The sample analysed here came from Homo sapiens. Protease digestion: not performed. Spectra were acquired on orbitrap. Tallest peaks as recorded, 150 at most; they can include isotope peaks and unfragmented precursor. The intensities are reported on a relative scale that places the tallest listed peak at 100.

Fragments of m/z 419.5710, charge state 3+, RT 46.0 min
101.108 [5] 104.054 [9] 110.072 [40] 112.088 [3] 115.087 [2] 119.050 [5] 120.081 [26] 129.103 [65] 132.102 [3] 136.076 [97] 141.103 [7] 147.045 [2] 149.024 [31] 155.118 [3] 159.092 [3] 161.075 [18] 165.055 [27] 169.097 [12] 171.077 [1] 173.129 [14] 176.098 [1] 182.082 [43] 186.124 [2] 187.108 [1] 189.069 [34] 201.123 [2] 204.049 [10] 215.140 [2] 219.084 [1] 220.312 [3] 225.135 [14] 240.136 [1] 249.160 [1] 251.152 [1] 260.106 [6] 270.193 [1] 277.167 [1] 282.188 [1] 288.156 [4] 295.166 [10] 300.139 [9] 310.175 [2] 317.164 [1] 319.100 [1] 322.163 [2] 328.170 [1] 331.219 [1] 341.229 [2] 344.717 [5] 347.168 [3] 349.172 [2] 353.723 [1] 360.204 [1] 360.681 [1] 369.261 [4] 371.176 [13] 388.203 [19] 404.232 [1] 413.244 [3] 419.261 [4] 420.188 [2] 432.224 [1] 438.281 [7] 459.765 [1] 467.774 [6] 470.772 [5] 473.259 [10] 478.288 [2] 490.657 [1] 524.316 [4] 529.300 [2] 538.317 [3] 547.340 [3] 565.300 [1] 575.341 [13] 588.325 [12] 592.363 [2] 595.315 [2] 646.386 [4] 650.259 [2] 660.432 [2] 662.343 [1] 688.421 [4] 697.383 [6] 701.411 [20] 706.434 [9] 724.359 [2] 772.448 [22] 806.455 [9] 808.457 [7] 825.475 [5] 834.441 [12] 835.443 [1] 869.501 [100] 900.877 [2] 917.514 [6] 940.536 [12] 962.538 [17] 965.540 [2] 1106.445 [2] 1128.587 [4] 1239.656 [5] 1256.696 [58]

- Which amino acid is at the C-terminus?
  Y, that is, tyrosine.

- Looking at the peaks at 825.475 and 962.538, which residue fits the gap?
  Delta = 137.063; match: histidine (H) (residue mass 137.059).

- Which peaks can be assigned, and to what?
  182.08 = y1 +Y, 295.17 = y2 +L, 432.22 = y3 +H, 588.33 = y4 +R, 701.41 = y5 +L, 772.45 = y6 +A, 869.50 = y7 +P, 940.54 = y8 +A, 470.77 = y8²⁺, 186.12 = b2 +KG, 317.16 = b3 +M, 388.20 = b4 +A, 825.48 = b8, 413.24 = b8²⁺, 962.54 = b9 +H, 538.32 = b10²⁺ +L, 169.10 = b2-NH3, 300.14 = b3-NH3, 371.18 = b4-NH3, 808.46 = b8-NH3, 404.23 = b8-H2O²⁺, 473.26 = b9-NH3²⁺, 101.11 = a1, 1256.70 = prec, 161.08 = int GM-CO, 189.07 = int GM, 240.14 = int APA, 251.15 = int HL, 260.11 = int GMA, 270.19 = int LR, 341.23 = int ALR, 438.28 = int PALR, 478.29 = int ALRH, 575.34 = int PALRH, 104.05 = imm(M), 110.07 = imm(H), 112.09 = imm(R-NH3), 136.08 = imm(Y)

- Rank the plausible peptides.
  * KGMAPALRHLY 99%

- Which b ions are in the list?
  b2, b3, b4, b8, b9 and b10.

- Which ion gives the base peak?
  Peak m/z 869.501 -> y7: the last 7 residues (PALRHLY), charge 1+.

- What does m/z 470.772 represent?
  At m/z 470.772: y8²⁺, corresponding to the last 8 residues (APALRHLY), charge 2+.